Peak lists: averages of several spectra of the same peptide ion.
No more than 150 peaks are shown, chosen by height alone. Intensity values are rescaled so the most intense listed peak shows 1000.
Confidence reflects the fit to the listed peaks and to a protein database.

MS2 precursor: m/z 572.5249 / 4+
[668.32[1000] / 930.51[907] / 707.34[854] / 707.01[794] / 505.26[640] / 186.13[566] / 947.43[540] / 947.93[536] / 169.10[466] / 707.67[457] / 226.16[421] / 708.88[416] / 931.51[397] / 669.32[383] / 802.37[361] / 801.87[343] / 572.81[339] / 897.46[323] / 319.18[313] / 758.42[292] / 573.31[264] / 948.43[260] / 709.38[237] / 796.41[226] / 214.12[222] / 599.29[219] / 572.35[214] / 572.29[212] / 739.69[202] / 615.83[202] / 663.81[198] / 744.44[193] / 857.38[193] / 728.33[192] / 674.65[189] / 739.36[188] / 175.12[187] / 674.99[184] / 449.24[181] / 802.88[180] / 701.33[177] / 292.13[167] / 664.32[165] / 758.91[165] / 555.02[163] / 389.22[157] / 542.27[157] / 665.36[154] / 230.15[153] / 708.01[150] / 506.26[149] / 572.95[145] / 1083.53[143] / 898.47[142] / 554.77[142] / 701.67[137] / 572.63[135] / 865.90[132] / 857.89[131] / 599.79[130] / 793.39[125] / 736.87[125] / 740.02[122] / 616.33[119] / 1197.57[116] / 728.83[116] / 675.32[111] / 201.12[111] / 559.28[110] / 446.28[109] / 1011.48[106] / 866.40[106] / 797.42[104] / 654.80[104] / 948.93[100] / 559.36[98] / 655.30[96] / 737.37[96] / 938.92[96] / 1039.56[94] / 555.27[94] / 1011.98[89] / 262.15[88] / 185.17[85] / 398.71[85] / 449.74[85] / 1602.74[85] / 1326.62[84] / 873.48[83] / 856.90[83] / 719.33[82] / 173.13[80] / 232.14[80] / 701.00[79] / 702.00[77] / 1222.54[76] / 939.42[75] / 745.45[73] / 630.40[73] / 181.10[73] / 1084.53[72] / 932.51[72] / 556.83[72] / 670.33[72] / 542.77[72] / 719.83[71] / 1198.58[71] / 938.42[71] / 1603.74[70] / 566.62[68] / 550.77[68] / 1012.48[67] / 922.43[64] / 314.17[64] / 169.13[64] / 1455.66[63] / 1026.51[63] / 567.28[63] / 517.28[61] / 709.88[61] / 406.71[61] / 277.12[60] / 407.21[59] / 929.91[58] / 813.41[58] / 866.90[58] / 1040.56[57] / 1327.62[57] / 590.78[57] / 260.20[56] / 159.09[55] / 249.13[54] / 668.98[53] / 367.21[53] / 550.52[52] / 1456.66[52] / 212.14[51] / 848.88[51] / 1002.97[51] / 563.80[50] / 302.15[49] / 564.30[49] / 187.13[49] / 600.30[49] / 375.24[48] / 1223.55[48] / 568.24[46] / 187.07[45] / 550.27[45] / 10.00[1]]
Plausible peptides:
1. APPKYQFEENGETKYWSGR, near certain, 99%
Calculated monoisotopic mass: 2286.0705 Da; Matched intensity: 65%; Order taken from the database: none
Peaks accounted for: 668.32 = y5 | 707.34 = y17+++ isotope | 707.01 = y17+++ | 505.26 = y4 | 947.43 = y15++ | 947.93 = y15++ isotope | 169.10 = b2 | 707.67 = y17+++ 2nd isotope | 226.16 = internal PK | 669.32 = y5 isotope | 802.37 = y13++ isotope | 801.87 = y13++ | 897.46 = y7 | 319.18 = y3 | 948.43 = y15++ 2nd isotope | 796.41 = y6 | 599.29 = y10++ | 739.69 = y18+++ isotope | 663.81 = y11++ | 857.38 = y14-NH3++ | 728.33 = y12++ | 674.65 = y16+++ | 739.36 = y18+++ | 175.12 = y1 | 674.99 = y16+++ isotope | 449.24 = y7++ | 802.88 = y13++ 2nd isotope | 292.13 = internal YQ | 664.32 = y11++ isotope | 555.02 = y18++++ isotope | 389.22 = internal PKY | 542.27 = y9++ | 230.15 = internal TK | 708.01 = y17+++ 3rd isotope | 506.26 = y4 isotope | 1083.53 = y9 | 898.47 = y7 isotope | 554.77 = y18++++ | 865.90 = y14++ | 857.89 = y14-NH3++ isotope | 599.79 = y10++ isotope | 793.39 = internal PKYQFE | 740.02 = y18+++ 2nd isotope | 1197.57 = y10 | 728.83 = y12++ isotope | 675.32 = y16+++ 2nd isotope | 1011.48 = y16++ | 866.40 = y14++ isotope | 797.42 = y6 isotope | 654.80 = y11-H2O++ | 948.93 = y15++ 3rd isotope | 655.30 = y11-H2O++ isotope | 938.92 = y15-NH3++ | 555.27 = y18++++ 2nd isotope | 1011.98 = y16++ isotope | 398.71 = y6++ | 449.74 = y7++ isotope | 1602.74 = y13 | 1326.62 = y11 | 856.90 = y14-H2O++ | 719.33 = y12-H2O++ | 232.14 = y2 | 939.42 = y15-NH3++ isotope | 1084.53 = y9 isotope | 670.33 = y5 2nd isotope | 542.77 = y9++ isotope | 719.83 = y12-H2O++ isotope | 1198.58 = y10 isotope | 938.42 = y15-H2O++ | 1603.74 = y13 isotope | 1012.48 = y16++ 2nd isotope | 1455.66 = y12 | 1026.51 = y8 | 517.28 = internal PKYQ | 277.12 = internal FE | 866.90 = y14++ 2nd isotope | 1327.62 = y11 isotope | 590.78 = y10-NH3++ | 159.09 = W immonium | 249.13 = internal FE-CO | 1456.66 = y12 isotope | 212.14 = internal TK-H2O | 1002.97 = y16-NH3++ | 302.15 = y3-NH3 | 600.30 = y10++ 2nd isotope | 568.24 = internal YQFE | 187.07 = internal GE

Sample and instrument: Sample origin: Escherichia coli. Fragment ions were generated by HCD.